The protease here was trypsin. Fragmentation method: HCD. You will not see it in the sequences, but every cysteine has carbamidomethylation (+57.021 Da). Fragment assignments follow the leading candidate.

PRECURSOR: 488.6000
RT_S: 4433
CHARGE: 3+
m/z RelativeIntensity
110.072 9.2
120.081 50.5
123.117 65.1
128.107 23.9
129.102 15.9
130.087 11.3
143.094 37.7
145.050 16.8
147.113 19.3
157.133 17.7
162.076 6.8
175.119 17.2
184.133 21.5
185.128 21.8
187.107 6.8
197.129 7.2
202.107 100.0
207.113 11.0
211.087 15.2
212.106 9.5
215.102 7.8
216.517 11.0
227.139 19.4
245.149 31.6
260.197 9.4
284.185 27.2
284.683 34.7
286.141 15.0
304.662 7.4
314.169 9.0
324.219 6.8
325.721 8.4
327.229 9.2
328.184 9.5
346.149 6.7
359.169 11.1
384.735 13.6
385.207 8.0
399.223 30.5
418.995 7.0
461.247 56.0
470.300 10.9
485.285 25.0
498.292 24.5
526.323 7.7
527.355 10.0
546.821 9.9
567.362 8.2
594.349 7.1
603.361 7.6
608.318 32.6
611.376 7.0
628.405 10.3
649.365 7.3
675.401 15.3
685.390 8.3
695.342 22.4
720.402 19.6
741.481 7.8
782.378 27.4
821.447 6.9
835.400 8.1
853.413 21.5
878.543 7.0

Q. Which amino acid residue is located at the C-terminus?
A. Arginine (R).

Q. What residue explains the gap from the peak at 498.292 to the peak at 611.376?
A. They sit 113.084 apart, and that matches leucine or isoleucine (L/I) (residue mass 113.084).

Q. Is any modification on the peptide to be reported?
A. Nope.

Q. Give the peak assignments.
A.
- y4, 461.247
- F immonium, 120.081
- y5, 608.318
- b4, 399.223
- y7, 782.378
- b5, 498.292
- y6, 695.342
- b2, 185.128
- y8, 853.413
- a2, 157.133
- y1, 175.119
- internal-AVD, 286.141
- a5, 470.300
- internal-VDV, 314.169
- y8-H2O, 835.400
- internal-AVDV, 385.207
- y5^2, 304.662
- b6, 611.376

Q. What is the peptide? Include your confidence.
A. LAVDVIASSFGQTR 0.99

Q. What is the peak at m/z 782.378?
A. m/z: 782.378 | Ion: y7 | Description: the last 7 residues (SSFGQTR), charge 1+

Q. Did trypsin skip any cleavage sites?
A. Missed sites: 0.

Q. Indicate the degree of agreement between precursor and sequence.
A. By calculation the m/z is 488.5999, which means an error of +0.1 ppm.